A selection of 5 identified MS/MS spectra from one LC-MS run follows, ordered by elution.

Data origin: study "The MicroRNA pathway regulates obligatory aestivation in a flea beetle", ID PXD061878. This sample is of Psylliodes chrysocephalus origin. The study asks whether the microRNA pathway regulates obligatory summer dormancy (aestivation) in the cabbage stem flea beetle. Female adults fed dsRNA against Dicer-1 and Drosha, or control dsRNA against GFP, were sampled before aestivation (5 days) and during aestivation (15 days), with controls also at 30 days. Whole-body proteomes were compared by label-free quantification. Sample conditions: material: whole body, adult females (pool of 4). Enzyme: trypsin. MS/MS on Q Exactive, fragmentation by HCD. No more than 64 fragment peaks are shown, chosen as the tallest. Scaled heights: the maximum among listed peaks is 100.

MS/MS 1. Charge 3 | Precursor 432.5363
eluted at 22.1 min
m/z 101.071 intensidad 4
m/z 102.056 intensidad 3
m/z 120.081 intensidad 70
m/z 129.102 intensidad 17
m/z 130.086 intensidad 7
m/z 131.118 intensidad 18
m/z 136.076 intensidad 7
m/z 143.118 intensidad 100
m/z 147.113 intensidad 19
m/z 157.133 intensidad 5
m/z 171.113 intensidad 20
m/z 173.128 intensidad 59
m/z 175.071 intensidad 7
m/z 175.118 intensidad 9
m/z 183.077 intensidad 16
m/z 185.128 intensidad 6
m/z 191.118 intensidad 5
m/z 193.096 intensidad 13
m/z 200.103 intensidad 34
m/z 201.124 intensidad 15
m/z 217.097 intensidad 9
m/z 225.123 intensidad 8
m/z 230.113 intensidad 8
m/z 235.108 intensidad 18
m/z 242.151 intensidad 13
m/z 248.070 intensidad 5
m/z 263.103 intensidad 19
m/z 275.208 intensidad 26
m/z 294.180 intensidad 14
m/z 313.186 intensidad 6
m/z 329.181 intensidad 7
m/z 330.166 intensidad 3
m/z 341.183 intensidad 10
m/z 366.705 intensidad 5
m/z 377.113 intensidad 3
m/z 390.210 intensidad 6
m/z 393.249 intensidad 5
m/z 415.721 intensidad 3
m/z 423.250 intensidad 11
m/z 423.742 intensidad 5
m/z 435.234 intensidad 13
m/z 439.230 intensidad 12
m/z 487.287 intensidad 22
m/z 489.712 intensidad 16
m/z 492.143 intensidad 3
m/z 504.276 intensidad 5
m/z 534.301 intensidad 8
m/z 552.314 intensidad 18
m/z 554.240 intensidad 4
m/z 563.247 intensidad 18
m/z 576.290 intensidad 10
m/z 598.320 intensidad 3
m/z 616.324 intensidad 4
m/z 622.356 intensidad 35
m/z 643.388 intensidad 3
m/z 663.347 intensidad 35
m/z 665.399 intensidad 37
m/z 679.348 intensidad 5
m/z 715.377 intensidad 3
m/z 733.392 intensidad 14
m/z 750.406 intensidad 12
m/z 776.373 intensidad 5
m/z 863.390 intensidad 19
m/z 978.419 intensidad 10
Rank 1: GLFDSC[Carbamidomethyl]EPDKK - secure
PTMs: carbamidomethylation on C6; Bond coverage: 7 of 10
Identified fragments:
* 143.118 = a2
* 120.081 = imm(F)
* 275.208 = y2
* 487.287 = y4
* 171.113 = b2
* 147.113 = y1
* 863.390 = y7
* 563.247 = y9++
* 129.102 = y1-H2O
* 489.712 = y8++
* 978.419 = y8
* 341.183 = PDK internal
* 130.086 = y1-NH3
* 554.240 = y9-H2O++
* 616.324 = y5
* 598.320 = y5-H2O
* 102.056 = imm(E)
* 377.113 = SC[Carbamidomethyl]E internal

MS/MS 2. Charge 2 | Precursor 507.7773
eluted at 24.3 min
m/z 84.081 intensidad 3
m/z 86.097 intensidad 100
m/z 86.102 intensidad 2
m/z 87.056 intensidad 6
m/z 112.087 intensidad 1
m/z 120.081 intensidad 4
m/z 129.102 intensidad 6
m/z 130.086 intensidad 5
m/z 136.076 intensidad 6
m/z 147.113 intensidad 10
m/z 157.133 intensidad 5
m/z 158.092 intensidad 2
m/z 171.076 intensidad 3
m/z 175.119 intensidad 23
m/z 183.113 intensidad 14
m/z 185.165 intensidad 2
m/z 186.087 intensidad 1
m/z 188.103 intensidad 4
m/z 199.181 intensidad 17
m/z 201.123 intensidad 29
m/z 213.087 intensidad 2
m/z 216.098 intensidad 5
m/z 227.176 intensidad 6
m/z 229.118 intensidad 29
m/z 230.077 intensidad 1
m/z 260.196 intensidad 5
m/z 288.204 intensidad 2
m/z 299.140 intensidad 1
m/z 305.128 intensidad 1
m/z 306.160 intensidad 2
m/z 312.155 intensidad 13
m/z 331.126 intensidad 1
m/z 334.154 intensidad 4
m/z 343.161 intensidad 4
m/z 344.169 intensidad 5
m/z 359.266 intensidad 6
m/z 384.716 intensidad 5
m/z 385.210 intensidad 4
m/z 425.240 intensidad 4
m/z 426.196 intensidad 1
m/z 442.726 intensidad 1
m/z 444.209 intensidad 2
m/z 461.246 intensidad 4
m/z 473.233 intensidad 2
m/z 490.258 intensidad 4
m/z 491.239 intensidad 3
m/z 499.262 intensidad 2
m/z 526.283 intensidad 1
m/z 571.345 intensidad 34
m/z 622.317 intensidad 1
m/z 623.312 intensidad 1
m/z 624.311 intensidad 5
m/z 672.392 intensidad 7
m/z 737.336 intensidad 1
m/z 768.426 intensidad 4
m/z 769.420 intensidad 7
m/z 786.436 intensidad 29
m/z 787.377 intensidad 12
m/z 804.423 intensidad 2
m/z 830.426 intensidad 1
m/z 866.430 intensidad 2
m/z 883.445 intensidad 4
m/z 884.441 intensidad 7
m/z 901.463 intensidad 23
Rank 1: LDNTPDVIK - secure
PTMs: none; Bond coverage: 7 of 8
Identified fragments:
* 86.097 = imm(L/I)
* 571.345 = y5
* 229.118 = b2
* 201.123 = a2
* 786.436 = y7
* 901.463 = y8
* 312.155 = PDV internal
* 147.113 = y1
* 672.392 = y6
* 884.441 = y8-NH3
* 87.056 = imm(N)
* 129.102 = y1-H2O
* 359.266 = y3
* 384.716 = y7-H2O++
* 260.196 = y2
* 130.086 = y1-NH3
* 216.098 = NT internal
* 343.161 = b3
* 188.103 = NT-CO internal
* 768.426 = y7-H2O
* 385.210 = y7-NH3++
* 425.240 = PDVI internal
* 883.445 = y8-H2O
* 84.081 = imm(K-NH3)
* 213.087 = PD internal
* 499.262 = precursor-NH3++
* 444.209 = b4
* 230.077 = DN internal
* 426.196 = b4-H2O
* 331.126 = DNT internal
* 442.726 = y8-NH3++

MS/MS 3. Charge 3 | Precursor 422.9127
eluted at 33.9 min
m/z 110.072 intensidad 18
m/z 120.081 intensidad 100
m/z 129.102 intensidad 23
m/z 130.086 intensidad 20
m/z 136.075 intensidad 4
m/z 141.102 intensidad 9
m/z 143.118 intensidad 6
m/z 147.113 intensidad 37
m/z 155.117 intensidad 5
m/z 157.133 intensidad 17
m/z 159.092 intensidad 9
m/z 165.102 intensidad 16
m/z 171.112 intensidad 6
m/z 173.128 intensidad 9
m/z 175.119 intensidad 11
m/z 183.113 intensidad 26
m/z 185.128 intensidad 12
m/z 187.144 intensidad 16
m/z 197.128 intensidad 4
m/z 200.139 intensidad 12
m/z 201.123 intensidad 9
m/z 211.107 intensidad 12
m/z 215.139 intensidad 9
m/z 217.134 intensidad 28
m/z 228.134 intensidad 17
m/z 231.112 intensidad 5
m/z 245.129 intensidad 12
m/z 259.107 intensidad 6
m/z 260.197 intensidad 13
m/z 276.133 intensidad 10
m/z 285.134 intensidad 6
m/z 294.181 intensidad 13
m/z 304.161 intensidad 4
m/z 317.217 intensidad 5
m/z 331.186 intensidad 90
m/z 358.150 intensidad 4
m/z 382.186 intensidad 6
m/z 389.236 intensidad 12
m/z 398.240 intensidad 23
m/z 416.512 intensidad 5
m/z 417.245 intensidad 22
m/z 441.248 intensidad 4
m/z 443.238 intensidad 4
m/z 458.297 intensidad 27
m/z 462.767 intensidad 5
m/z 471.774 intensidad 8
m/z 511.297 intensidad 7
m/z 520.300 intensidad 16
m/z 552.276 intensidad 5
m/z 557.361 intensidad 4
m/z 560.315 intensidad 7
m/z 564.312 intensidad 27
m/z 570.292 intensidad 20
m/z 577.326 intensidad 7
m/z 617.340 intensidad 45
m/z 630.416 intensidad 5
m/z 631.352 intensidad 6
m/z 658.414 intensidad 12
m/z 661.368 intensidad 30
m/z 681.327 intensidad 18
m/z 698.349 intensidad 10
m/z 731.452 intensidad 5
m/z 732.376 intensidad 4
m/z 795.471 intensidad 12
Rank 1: INPFHTVPTLK - secure
PTMs: none; Bond coverage: 9 of 10
Identified fragments:
* 120.081 = imm(F)
* 147.113 = y1
* 458.297 = y4
* 398.240 = y7++
* 129.102 = y1-H2O
* 130.086 = y1-NH3
* 110.072 = imm(H)
* 228.134 = b2
* 520.300 = y9++
* 260.197 = y2
* 658.414 = y6
* 211.107 = b2-NH3
* 200.139 = a2
* 795.471 = y7
* 389.236 = y7-H2O++
* 471.774 = y8++
* 511.297 = y9-H2O++
* 577.326 = y10++
* 382.186 = PFH internal
* 462.767 = y8-H2O++
* 557.361 = y5

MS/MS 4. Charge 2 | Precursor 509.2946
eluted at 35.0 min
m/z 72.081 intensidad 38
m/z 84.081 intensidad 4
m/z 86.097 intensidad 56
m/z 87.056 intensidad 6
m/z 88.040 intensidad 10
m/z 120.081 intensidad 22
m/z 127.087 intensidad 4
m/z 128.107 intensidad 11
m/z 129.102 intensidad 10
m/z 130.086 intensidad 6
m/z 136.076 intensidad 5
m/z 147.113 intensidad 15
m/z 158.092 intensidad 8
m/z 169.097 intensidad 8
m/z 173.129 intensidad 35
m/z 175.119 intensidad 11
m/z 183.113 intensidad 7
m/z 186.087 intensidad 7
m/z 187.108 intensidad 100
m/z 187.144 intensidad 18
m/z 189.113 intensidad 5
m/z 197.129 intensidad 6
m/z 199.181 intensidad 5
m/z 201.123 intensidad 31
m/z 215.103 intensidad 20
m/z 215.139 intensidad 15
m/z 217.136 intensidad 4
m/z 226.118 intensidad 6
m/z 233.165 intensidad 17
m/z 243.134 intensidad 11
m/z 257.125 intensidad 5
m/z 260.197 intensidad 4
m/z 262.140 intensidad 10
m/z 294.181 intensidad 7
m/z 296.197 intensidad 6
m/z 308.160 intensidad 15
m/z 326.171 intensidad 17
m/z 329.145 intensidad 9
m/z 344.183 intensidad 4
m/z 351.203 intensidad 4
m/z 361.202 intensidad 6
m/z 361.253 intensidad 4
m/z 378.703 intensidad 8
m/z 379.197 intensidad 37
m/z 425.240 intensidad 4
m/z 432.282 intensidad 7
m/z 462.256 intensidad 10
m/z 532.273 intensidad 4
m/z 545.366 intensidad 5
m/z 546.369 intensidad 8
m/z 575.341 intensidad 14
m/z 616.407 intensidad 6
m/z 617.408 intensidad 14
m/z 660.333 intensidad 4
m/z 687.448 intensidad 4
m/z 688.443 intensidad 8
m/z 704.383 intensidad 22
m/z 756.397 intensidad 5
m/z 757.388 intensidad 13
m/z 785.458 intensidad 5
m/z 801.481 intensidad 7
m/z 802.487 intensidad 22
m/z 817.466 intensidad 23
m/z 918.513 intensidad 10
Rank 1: VTIEITVDK - secure
PTMs: none; Bond coverage: 7 of 8
Identified fragments:
* 86.097 = imm(L/I)
* 72.081 = imm(V)
* 173.129 = a2
* 201.123 = b2
* 817.466 = y7
* 704.383 = y6
* 147.113 = y1
* 575.341 = y5
* 462.256 = y4
* 129.102 = y1-H2O
* 918.513 = y8
* 88.040 = imm(D)
* 262.140 = y2
* 183.113 = b2-H2O
* 296.197 = b3-H2O
* 130.086 = y1-NH3
* 84.081 = imm(K-NH3)
* 344.183 = y3-NH3
* 425.240 = b4-H2O

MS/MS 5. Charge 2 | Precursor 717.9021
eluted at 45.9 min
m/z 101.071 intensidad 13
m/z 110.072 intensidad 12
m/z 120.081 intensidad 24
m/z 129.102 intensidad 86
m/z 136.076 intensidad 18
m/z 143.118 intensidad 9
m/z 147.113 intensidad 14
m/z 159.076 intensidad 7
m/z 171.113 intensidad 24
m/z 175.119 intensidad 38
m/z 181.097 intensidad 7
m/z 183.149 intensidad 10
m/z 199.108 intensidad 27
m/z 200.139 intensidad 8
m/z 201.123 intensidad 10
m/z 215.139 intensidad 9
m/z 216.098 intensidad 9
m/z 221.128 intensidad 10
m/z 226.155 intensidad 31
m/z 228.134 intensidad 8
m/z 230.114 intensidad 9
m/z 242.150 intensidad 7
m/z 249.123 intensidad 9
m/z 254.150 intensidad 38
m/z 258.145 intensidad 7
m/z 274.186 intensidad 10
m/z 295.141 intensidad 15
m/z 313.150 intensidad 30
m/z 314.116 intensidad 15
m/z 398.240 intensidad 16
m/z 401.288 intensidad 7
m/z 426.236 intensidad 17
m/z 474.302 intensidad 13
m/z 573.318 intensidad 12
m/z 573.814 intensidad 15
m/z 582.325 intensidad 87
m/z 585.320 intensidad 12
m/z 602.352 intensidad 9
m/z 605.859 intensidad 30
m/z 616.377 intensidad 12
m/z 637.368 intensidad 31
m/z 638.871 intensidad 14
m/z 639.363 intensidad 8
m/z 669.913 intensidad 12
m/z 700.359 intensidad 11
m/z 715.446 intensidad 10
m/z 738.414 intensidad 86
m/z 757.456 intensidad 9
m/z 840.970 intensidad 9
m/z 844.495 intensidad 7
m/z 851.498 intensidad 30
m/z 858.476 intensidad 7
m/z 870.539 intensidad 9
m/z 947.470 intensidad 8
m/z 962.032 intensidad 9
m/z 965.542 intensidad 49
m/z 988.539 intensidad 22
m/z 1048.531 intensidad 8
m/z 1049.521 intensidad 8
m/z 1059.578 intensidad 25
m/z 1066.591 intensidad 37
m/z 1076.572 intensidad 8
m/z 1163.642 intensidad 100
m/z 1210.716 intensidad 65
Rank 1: GTLPTNITYTVVR - secure
PTMs: none; Bond coverage: 10 of 12
Identified fragments:
* 1163.642 = y10
* 582.325 = y10++
* 738.414 = y6
* 965.542 = y8
* 175.119 = y1
* 254.150 = b3-H2O
* 1066.591 = y9
* 637.368 = y5
* 851.498 = y7
* 313.150 = PTN internal
* 199.108 = PT internal
* 171.113 = PT-CO internal
* 136.076 = imm(Y)
* 426.236 = LPTN internal
* 295.141 = PTN-H2O internal
* 573.814 = y10-NH3++
* 638.871 = y11++
* 474.302 = y4
* 573.318 = y10-H2O++
* 274.186 = y2
* 201.123 = TV internal
* 215.139 = TL internal
* 216.098 = TN internal
* 228.134 = NI internal
* 200.139 = NI-CO internal
* 159.076 = b2
* 181.097 = PT-H2O internal